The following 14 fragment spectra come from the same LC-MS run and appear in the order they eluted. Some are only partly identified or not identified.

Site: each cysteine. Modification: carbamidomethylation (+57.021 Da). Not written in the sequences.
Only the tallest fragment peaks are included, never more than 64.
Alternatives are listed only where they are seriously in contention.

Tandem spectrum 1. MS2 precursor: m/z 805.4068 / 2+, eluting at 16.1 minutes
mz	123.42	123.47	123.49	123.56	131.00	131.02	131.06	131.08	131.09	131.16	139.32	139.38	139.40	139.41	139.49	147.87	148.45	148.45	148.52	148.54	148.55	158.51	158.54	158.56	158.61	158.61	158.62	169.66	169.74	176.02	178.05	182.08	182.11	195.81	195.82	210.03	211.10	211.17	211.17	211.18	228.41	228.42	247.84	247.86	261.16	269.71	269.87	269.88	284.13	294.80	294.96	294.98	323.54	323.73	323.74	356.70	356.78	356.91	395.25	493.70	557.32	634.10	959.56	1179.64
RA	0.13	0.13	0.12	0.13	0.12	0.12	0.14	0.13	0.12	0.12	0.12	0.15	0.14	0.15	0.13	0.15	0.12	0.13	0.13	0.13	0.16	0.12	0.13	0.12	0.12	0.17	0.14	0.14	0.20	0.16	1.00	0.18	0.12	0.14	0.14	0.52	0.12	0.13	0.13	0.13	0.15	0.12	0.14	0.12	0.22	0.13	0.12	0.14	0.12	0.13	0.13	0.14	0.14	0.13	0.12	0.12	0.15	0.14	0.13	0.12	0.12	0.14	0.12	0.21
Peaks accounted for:
y2 +NK	261.16
y8	959.56
y10 +GY	1179.64
b3-H2O	284.13
Candidates: {"ATEEGYTKVEQINK": "50%"}
Neutral mass: 1608.799 Da

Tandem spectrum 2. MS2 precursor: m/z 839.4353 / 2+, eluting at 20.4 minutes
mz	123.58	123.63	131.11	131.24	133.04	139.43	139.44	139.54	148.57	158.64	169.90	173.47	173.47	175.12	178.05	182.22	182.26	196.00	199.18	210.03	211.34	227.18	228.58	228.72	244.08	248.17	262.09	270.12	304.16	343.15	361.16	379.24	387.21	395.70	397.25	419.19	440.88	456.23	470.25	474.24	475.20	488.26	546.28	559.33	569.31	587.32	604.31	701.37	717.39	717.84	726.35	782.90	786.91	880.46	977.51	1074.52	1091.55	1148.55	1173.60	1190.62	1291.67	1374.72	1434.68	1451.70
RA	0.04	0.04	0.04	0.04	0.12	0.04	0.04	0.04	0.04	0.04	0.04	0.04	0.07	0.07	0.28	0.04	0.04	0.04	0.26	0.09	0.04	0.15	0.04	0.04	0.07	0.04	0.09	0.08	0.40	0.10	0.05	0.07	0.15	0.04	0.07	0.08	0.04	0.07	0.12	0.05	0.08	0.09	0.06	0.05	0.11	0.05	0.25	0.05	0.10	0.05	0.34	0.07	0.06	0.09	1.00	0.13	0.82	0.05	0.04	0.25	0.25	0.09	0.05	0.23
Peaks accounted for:
y1 +R	175.12
y2 +E	304.16
y3 +D	419.19
y5 +GK	604.31
y6 +I	717.39
y7 +Y	880.46
y8 +P	977.51
y9 +N	1091.55
y9++	546.28
y10 +V	1190.62
y11 +T	1291.67
y12 +C	1451.70
y12++	726.35
y13++ +I	782.90
b2 +LI	227.18
b3 +C	387.21
b4 +T	488.26
b5 +V	587.32
b6 +N	701.37
b12	1374.72
y9-NH3	1074.52
y10-NH3	1173.60
y12-NH3	1434.68
y12-NH3++	717.84
b4-H2O	470.25
b5-H2O	569.31
a2	199.18
a5	559.33
int(CT-H2O)	244.08
int(CT)	262.09
int(CTV-H2O)	343.15
int(CTV)	361.16
int(ICTV)	474.24
int(CTVN)	475.20
imm. C(cam)	133.04
Candidates: {"LICTVNPYIGKDER": "99%"}
Calculated mass: 1676.8556 Da; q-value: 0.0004; Neutral mass: 1676.856 Da

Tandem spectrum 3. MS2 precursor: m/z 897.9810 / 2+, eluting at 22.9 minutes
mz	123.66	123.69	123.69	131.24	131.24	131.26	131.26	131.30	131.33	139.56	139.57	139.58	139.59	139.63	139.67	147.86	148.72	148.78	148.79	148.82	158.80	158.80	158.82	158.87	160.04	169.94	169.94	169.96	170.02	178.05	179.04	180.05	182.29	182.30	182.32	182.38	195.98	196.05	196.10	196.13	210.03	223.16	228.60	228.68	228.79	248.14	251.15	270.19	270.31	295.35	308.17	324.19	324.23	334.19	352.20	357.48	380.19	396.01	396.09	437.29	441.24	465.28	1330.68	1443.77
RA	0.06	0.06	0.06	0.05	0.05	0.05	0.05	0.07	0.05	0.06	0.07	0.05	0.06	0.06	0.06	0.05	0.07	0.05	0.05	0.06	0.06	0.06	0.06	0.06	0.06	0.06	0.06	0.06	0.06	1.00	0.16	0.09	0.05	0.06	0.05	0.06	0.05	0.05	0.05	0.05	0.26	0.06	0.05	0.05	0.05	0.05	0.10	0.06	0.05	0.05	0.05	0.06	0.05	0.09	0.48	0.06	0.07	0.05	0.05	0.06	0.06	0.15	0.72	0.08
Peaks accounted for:
y12	1330.68
y13 +L	1443.77
b3 +ITH	352.20
b4 +L	465.28
b3-H2O	334.19
a4	437.29
Candidates: {"ITHLPTGIVIACQSER": "60%"}
Neutral mass: 1793.947 Da

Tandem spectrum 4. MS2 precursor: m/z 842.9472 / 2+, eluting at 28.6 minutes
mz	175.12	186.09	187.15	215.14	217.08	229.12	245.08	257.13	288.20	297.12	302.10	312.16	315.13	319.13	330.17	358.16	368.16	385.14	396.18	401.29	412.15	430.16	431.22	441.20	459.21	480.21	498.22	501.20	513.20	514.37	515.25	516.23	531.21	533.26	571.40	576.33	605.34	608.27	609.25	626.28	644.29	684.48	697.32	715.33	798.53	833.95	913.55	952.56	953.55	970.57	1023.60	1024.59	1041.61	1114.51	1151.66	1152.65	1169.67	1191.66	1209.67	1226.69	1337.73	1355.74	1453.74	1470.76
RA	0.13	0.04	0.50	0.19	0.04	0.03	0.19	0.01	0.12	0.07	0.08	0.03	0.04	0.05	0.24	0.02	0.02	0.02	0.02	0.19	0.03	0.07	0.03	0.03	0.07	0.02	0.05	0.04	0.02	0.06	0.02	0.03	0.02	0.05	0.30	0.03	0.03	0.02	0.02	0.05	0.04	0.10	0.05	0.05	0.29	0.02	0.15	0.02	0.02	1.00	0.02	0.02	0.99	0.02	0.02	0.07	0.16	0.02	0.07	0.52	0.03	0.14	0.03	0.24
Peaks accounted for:
y1 +R	175.12
y2 +L	288.20
y3 +L	401.29
y4 +L	514.37
y5 +G	571.40
y6 +L	684.48
y7 +N	798.53
y8 +D	913.55
y9 +G	970.57
y10 +A	1041.61
y11 +Q	1169.67
y12 +G	1226.69
y13 +E	1355.74
y14 +D	1470.76
b2 +TL	215.14
b3 +D	330.17
b4 +E	459.21
b5 +G	516.23
b6 +Q	644.29
b7 +A	715.33
b11	1114.51
y9-H2O	952.56
y9-NH3	953.55
y10-H2O	1023.60
y10-NH3	1024.59
y11-H2O	1151.66
y11-NH3	1152.65
y11-H2O++	576.33
y12-NH3	1209.67
y12-NH3++	605.34
y13-H2O	1337.73
y14-NH3	1453.74
b3-H2O	312.16
b4-H2O	441.20
b5-H2O	498.22
b6-H2O	626.28
b7-H2O	697.32
a2	187.15
a4	431.22
parent-H2O++	833.95
int(GQ)	186.09
int(DE-CO)	217.08
int(LD)	229.12
int(DE)	245.08
int(GQA)	257.13
int(EGQ-H2O)	297.12
int(DEG)	302.10
int(EGQ)	315.13
int(LDE)	358.16
int(DEGQ)	430.16
Candidates: {"TLDEGQAGDNLGLLLR": "99%"}
Calculated mass: 1683.8792 Da; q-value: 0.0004; Neutral mass: 1683.880 Da

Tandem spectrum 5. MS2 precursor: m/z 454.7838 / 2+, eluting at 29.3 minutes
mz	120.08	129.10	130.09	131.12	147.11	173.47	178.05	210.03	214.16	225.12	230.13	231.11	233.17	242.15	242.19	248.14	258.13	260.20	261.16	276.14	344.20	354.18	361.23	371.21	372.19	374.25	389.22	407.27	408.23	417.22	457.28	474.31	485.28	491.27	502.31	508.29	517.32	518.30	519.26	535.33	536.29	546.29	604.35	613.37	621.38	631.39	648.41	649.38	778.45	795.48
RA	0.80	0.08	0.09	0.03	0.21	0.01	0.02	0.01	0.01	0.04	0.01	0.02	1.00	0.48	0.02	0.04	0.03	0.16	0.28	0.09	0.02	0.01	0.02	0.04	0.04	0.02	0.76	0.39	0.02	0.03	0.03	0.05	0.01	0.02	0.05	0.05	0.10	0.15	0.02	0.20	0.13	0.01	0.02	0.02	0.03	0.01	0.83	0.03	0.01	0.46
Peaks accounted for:
y1 +K	147.11
y2 +I	260.20
y3 +F	407.27
y4 +Q	535.33
y5 +L	648.41
y6 +F	795.48
b2 +LF	261.16
b3 +L	374.25
b4 +Q	502.31
b5 +F	649.38
y1-H2O	129.10
y1-NH3	130.09
y2-H2O	242.19
y4-H2O	517.32
y4-NH3	518.30
y5-NH3	631.39
y6-NH3	778.45
b4-NH3	485.28
a2	233.17
a4	474.31
a5	621.38
int(LQ-CO)	214.16
int(LQ)	242.15
int(QF-CO)	248.14
int(QF)	276.14
int(FLQ)	389.22
int(FLQF)	536.29
imm. F	120.08
Candidates: {"LFLQFIK": "98%"}
Calculated mass: 907.5531 Da; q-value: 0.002; Neutral mass: 907.553 Da

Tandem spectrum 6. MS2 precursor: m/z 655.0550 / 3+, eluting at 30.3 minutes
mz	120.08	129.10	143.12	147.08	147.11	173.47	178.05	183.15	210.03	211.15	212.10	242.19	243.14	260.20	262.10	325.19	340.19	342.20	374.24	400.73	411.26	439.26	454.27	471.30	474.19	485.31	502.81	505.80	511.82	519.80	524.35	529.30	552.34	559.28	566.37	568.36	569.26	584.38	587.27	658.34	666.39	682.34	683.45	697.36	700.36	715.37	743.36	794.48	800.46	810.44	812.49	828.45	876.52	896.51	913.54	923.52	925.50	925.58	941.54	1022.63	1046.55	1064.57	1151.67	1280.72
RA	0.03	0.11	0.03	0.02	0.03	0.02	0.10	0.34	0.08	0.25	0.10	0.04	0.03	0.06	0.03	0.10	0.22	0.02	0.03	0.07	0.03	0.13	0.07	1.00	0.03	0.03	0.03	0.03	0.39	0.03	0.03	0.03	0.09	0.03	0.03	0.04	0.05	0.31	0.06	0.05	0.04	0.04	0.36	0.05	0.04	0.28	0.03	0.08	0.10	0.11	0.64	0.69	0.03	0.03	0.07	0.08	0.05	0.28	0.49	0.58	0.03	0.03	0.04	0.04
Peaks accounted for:
y1 +K	147.11
y2 +L	260.20
y3 +N	374.24
y4 +P	471.30
y5 +L	584.38
y6 +V	683.45
y7 +E	812.49
y8 +L	925.58
y9 +P	1022.63
y9++	511.82
y10++ +L	568.36
b2 +LK	242.19
b5 +GTE	529.30
b6 +E	658.34
b7 +G	715.37
b8 +I	828.45
b9 +L	941.54
b10++ +P	519.80
b11 +L	1151.67
b12 +E	1280.72
y1-H2O	129.10
y4-NH3	454.27
y7-H2O	794.48
y9-H2O++	502.81
b7-H2O	697.36
b8-H2O	810.44
b9-H2O	923.52
a8	800.46
a9	913.54
int(LP-CO)	183.15
int(LP)	211.15
int(PN)	212.10
int(LE)	243.14
int(LPN)	325.19
int(PLE)	340.19
int(LEV)	342.20
int(PLEV)	439.26
int(PLEVL)	552.34
Candidates: {"LKGTEEGILPLEVLPNLK": "99%"}
Calculated mass: 1962.1401 Da; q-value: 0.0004; Neutral mass: 1962.143 Da

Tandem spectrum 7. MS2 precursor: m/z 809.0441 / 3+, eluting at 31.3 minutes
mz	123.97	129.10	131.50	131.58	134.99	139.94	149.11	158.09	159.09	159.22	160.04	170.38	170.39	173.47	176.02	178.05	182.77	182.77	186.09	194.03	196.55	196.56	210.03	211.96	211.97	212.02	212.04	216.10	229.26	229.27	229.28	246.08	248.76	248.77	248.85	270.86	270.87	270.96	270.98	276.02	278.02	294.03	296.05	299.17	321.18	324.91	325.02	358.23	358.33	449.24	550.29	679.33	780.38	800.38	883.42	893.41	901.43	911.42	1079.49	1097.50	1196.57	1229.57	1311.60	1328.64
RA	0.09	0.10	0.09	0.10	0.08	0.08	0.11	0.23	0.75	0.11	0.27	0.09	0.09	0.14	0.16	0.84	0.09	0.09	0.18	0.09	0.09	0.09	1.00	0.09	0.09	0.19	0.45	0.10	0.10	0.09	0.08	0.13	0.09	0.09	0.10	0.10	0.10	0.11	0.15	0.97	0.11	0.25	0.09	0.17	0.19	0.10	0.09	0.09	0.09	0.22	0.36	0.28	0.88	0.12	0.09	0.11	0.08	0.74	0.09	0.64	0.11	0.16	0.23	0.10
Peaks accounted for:
y3 +SSK	321.18
y5 +GA	449.24
y6 +T	550.29
y7 +E	679.33
y8 +T	780.38
y9 +M	911.42
y10 +W	1097.50
y11 +V	1196.57
y12 +D	1311.60
b2 +NA	186.09
b3 +L	299.17
b8	800.38
b9 +T	901.43
b12 +NVD	1229.57
b13 +V	1328.64
y1-H2O	129.10
y9-H2O	893.41
y10-H2O	1079.49
b9-H2O	883.42
a2	158.09
int(TN)	216.10
imm. W	159.09
Candidates: {"NALDESGLTNVDVWMTETGASSK": "99%"}
Calculated mass: 2424.1115 Da; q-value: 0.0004; Neutral mass: 2424.110 Da

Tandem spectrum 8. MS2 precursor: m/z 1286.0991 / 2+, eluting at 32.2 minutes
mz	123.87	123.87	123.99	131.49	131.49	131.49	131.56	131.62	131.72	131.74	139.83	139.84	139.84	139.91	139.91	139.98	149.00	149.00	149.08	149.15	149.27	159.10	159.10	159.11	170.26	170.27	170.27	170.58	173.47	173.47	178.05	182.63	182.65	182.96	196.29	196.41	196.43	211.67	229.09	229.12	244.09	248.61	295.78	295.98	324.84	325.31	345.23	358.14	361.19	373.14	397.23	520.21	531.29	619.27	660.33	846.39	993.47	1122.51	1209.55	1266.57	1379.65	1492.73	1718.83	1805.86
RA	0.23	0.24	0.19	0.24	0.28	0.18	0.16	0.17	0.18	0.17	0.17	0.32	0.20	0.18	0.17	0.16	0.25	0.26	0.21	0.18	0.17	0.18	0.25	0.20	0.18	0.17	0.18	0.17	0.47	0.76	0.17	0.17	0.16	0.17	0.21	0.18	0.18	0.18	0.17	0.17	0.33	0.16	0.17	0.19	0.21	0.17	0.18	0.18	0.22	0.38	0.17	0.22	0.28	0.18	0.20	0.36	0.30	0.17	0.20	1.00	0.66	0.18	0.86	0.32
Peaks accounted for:
y3 +GLR	345.23
y5 +GE	531.29
y6 +E	660.33
y8 +GE	846.39
y9 +F	993.47
y10 +E	1122.51
y11 +S	1209.55
y12 +G	1266.57
y13 +L	1379.65
y14 +I	1492.73
y16 +PE	1718.83
y17 +S	1805.86
b3 +FVN	361.19
b5 +EE	619.27
int(GEG)	244.09
int(NEE)	373.14
int(NEEF)	520.21
Candidates: {"FVNEEFSPEILGSEFGEEGEGLR": "99%"}
Calculated mass: 2570.1813 Da; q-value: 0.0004; Neutral mass: 2570.184 Da

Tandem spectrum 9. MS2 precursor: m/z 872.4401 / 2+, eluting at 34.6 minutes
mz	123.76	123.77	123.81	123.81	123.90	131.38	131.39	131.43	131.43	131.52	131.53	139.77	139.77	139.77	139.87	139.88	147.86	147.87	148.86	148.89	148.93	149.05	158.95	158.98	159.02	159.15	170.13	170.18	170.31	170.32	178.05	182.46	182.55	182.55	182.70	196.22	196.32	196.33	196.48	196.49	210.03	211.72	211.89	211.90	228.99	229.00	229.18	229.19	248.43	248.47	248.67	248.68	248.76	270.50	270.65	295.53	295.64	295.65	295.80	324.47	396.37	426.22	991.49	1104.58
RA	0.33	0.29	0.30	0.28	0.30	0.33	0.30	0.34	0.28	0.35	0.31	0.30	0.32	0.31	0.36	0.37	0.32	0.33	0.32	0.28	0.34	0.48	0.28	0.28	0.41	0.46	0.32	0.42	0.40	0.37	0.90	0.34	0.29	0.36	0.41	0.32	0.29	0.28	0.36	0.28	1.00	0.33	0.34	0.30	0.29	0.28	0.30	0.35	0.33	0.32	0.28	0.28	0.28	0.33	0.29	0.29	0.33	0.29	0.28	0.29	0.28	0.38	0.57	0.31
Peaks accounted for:
y9	991.49
y10 +I	1104.58
Candidates: {"(pyro)-QWGVSVIGMTNLQEAK": "60%"}
Neutral mass: 1742.866 Da

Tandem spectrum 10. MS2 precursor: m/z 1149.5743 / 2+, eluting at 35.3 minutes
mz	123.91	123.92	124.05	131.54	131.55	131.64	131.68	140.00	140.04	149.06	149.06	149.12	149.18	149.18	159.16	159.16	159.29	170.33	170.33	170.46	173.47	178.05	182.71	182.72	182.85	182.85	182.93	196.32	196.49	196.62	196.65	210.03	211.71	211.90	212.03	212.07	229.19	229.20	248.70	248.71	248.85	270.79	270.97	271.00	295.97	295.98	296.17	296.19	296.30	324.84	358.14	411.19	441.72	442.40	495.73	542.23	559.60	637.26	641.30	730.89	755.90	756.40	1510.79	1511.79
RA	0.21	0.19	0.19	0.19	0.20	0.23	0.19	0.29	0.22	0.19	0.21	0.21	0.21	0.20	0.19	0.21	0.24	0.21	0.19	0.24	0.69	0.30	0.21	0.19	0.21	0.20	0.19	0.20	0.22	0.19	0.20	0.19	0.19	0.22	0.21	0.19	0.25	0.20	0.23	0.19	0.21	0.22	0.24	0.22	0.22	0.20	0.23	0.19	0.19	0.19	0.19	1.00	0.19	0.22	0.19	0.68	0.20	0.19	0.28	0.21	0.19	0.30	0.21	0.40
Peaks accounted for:
y15	1510.79
y15++	755.90
b4	411.19
b5 +M	542.23
b6 +V	641.30
y15++ M+1	756.40
Candidates: {"(pyro)-QIDAMVFPGIQGGPFMHSIAAK": "60%"}
Neutral mass: 2297.134 Da

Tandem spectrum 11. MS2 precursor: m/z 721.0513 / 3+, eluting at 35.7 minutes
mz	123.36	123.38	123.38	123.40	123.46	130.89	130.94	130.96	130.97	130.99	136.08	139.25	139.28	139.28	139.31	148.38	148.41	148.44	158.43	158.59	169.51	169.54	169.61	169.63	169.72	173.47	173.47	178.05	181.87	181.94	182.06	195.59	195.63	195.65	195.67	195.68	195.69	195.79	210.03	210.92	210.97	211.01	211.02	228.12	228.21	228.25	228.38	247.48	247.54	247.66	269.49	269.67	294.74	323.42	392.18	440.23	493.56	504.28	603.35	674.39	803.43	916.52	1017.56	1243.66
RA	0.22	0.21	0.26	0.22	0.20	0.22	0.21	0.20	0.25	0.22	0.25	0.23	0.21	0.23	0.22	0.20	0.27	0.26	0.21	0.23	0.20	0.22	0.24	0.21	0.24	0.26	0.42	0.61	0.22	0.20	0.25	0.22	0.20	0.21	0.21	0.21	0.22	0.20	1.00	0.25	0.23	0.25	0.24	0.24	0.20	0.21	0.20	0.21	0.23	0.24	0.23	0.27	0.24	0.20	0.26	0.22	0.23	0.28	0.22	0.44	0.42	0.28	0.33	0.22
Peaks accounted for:
y4	504.28
y5 +V	603.35
y6 +A	674.39
y7 +E	803.43
y8 +L	916.52
y9 +T	1017.56
y11 +PE	1243.66
b3 +IDY	392.18
imm. Y	136.08
Candidates: {"IDYLSIVNPETLEAVTEVR": "90%"}
Calculated mass: 2160.1314 Da; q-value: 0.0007; Neutral mass: 2160.132 Da

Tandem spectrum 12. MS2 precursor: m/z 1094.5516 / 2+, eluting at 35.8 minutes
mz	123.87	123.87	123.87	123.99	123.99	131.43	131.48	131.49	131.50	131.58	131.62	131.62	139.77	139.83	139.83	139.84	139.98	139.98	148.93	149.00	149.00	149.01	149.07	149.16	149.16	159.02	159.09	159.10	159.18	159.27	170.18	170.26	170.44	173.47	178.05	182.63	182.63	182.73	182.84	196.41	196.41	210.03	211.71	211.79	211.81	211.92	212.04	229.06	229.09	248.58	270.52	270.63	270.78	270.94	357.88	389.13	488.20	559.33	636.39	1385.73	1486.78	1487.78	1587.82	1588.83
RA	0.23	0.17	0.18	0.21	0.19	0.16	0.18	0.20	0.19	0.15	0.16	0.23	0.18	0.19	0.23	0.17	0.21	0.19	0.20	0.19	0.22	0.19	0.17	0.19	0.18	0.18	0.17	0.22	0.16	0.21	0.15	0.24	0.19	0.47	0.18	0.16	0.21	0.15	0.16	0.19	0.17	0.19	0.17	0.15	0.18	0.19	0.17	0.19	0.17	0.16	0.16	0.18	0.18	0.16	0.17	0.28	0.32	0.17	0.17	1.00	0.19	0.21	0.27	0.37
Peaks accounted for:
y13	1385.73
y14 +T	1486.78
y15 +T	1587.82
b4	389.13
b5 +V	488.20
y14 M+1	1487.78
y15 M+1	1588.83
Candidates: {"SGDEVITTPFTFFATAGSIAR": "90%"}
Calculated mass: 2187.0848 Da; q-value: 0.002; Neutral mass: 2187.089 Da

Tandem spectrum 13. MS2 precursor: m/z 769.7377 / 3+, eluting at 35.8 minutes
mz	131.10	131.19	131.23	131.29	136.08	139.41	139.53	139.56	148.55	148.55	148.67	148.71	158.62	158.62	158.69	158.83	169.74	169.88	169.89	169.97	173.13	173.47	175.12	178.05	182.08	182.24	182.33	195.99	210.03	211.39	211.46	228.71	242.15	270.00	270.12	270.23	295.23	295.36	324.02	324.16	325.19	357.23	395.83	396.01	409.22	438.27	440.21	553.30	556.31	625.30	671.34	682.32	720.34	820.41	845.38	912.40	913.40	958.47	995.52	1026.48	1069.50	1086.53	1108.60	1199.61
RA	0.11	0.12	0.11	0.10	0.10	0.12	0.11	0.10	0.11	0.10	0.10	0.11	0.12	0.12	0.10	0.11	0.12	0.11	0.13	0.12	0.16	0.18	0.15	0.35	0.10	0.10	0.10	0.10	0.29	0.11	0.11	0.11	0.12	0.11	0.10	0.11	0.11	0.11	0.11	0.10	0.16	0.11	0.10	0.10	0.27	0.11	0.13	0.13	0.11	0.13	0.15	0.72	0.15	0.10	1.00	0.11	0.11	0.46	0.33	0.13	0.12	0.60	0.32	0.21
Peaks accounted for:
y1 +R	175.12
y3 +AY	409.22
y5 +TD	625.30
y6 +G	682.32
y7 +Y	845.38
y8 +I	958.47
y9 +Q	1086.53
y10 +I	1199.61
b6	556.31
b7 +D	671.34
b10 +PLN	995.52
b11 +I	1108.60
y9-NH3	1069.50
a2	173.13
int(IQ)	242.15
int(PLN)	325.19
int(PLNI)	438.27
int(DPLN)	440.21
imm. Y	136.08
Candidates: {"SLGNAIDPLNIIQIYGTDAYR": "99%"}
Calculated mass: 2306.1907 Da; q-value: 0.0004; Neutral mass: 2306.191 Da

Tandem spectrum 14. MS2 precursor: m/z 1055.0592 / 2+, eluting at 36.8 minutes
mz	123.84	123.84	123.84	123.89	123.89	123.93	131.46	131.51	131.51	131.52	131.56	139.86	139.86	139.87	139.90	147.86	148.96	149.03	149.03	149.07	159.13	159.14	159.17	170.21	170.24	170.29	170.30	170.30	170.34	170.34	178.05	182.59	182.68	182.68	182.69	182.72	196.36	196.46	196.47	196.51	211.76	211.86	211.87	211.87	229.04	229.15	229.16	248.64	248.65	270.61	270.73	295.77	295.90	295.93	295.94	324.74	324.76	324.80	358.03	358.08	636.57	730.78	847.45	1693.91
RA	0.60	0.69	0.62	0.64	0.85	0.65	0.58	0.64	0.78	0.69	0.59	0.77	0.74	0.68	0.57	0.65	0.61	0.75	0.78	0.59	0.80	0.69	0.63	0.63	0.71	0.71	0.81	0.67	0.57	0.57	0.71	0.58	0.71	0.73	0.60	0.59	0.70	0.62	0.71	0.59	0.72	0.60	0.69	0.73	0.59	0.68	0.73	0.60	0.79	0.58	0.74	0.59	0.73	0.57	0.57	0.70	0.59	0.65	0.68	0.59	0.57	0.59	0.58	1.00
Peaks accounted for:
y15	1693.91
y15++	847.45
Candidates: {"LSSQPLDGYDLFILEAISK": "60%"}
Neutral mass: 2108.104 Da

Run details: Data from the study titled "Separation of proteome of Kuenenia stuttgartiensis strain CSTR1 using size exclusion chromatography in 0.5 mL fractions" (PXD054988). The specimen is from Candidatus Kuenenia stuttgartensis. Cell extract of the anammox bacterium Kuenenia stuttgartiensis strain CSTR1 was separated by size exclusion chromatography into 0.5 mL fractions. Each fraction and the crude extract were analysed by shotgun proteomics to map protein elution profiles. Experimental condition: run type: fraction series; strain: CSTR1; material: cell extract; extract: size exclusion fraction F18 (0.5 mL); fraction: F18. Digestion protease: trypsin. Run on Orbitrap Fusion, fragmented with HCD.